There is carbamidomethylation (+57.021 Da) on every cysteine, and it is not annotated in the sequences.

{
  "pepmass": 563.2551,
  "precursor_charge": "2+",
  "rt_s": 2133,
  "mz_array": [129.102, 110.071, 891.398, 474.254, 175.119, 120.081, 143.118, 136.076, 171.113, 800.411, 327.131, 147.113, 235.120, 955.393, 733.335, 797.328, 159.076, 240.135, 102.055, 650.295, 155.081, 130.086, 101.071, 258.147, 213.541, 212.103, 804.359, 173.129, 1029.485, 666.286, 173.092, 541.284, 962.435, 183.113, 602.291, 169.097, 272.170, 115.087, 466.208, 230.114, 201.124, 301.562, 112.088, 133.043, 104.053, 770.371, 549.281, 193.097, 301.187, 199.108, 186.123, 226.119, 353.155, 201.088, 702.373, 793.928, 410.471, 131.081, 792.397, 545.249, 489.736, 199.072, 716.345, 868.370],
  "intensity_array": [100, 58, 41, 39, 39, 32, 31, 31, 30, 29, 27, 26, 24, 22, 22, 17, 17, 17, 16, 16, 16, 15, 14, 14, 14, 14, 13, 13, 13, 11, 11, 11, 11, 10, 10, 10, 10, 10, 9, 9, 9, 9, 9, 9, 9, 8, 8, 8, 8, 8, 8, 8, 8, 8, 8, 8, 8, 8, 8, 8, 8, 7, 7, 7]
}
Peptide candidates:
- VASAM(ox)NTEMR - 0.75
- VASAMNTEM(ox)R - 0.25
Positional isomers that this scan does not fully resolve.
Source protein: Protein disulfide-isomerase (DPMN_114495, A0A9D4QRL5); Position in protein: 165-174; Precursor neutral mass: 1124.496 Da
Fragment ions under the best match:
  175.119 y1
  650.295 y5
  797.328 y6
  868.370 y7
  955.393 y8
  171.113 b2
  258.147 b3
  733.335 y6-CH4SO
  891.398 y8-CH4SO
  962.435 y9-CH4SO
  240.135 b3-H2O
  143.118 a2
  102.055 imm. E
  104.053 imm. M
  112.088 imm. R-NH3

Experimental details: Species: Dreissena rostriformis bugensis. Sample conditions: material: digestive gland. Proteolysis: trypsin. The peptides were measured on Q Exactive HF-X.